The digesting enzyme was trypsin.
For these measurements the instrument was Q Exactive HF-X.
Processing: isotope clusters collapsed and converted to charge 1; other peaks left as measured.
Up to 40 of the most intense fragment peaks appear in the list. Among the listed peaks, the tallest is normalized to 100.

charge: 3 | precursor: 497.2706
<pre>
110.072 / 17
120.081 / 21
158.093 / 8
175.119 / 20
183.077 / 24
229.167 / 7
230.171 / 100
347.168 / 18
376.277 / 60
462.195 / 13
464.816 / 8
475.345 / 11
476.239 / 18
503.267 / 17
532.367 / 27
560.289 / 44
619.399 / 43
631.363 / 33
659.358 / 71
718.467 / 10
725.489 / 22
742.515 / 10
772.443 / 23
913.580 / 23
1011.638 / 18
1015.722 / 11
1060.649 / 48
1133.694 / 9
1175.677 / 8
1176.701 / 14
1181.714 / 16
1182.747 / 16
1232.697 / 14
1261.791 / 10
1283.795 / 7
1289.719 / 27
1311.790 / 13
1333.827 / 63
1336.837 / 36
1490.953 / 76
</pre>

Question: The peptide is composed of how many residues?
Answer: 12 amino acid residues.

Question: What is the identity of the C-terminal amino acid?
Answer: Residue: lysine (K).

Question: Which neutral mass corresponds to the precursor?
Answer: Mass (neutral) 1488.790 Da, computed as (m/z − 1.00728) × 3.

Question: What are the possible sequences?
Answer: [Acetyl]-SAGGDFGNPLRK[TMT6plex]
Probability: 0.99

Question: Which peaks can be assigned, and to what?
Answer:
376.277,y1
742.515,y4
913.580,y6
1060.649,y7
1175.677,y8
1232.697,y9
1289.719,y10
725.489,y4-NH3
183.077,b2-H2O
120.081,imm(F)
230.171,whole tag